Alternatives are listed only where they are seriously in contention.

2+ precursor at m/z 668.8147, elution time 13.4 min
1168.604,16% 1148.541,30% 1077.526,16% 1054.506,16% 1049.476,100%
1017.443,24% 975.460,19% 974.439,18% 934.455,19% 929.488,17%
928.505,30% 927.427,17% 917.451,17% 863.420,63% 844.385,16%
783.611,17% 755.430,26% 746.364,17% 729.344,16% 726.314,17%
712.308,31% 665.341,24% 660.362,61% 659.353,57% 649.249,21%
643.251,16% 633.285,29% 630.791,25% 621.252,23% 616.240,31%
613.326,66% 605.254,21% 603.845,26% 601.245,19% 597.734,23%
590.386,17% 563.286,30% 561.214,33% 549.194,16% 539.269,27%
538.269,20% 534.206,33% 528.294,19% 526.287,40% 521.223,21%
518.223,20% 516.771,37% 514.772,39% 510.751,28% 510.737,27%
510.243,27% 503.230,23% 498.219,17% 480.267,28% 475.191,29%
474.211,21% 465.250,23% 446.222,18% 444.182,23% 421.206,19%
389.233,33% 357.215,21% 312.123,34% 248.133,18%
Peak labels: 1049.476 [y9], 613.326 [y5], 863.420 [y7], 526.287 [y4], 389.233 [y3], 1148.541 [y10], 474.211 [b5], 934.455 [y8], 446.222 [a5]
Call: STVDAYSSHLKE
ID confidence: 99%
PTMs: none; Theoretical neutral mass: 1335.6307 Da; Error: -11.8 ppm; Share of listed intensity explained: 23%; Bond coverage: 7 of 11; Measured neutral mass: 1335.615 Da; Specificity: one end was not made by the enzyme

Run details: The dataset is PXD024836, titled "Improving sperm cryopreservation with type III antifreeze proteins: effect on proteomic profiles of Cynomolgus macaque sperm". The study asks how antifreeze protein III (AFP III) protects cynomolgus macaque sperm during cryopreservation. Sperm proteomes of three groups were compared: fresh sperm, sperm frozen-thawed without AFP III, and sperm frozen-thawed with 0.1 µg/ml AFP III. Experimental condition: organism: Macaca fascicularis; material: sperm. The protease used was trypsin. Spectrometer: timsTOF Pro.